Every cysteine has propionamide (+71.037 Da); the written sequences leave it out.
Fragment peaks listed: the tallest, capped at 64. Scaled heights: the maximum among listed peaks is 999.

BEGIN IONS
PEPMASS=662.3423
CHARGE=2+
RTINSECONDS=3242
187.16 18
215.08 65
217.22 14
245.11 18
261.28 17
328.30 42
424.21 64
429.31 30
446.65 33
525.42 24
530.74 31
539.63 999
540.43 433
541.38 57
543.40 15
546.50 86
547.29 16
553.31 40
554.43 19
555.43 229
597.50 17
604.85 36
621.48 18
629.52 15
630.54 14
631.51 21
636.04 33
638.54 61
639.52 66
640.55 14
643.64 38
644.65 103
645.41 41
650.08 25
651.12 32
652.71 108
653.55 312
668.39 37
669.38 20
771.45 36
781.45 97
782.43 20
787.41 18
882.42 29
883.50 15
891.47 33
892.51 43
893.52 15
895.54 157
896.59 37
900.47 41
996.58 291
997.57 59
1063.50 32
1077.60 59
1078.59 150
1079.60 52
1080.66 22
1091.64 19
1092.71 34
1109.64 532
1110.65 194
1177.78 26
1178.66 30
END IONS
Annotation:
424.21  y3
553.31  y4
668.39  y5
781.45  y6
895.54  y7
996.58  y8
1109.64  y9
555.43  y9^2
215.08  b2
328.30  b3
429.31  b4
543.40  b5
771.45  b7
900.47  b8
1063.50  b9
1177.78  b10
1092.71  y9-NH3
546.50  y9-H2O^2
525.42  b5-H2O
638.54  b6-H2O
639.52  b6-NH3
882.42  b8-H2O
653.55  precursor-H2O^2
554.43  y4+i
640.55  b6-NH3+i
669.38  y5+i
782.43  y6+i
896.59  y7+i
997.57  y8+i
1110.65  y9+i
Candidate peptides: {"TILTNLDEYNK": 0.99}
PTMs: none; Formula: C58H94N14O21; Mass error: -1.3 ppm; Bonds covered: 9 of 10; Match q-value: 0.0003; Precursor neutral mass: 1322.670 Da; Residues the ladder does not order: T1-I2

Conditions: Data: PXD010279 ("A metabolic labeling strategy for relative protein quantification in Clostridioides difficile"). In terms of species, the sample is from Clostridioides difficile 630. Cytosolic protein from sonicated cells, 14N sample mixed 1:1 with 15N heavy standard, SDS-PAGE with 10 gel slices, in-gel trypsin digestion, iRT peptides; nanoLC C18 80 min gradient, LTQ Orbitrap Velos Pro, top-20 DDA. Sample conditions: strain: 630Δerm; material: cells; extract: cytosolic protein fraction; medium: brain heart infusion (BHI) complex medium; time: late exponential phase; internal standard: 15N-labelled cells grown on 15N-CDCM. Digestion: trypsin. Fragmentation was carried out by CID, with LTQ Orbitrap Velos as the instrument. Fragment masses are of low resolution, good to about 0.5 m/z.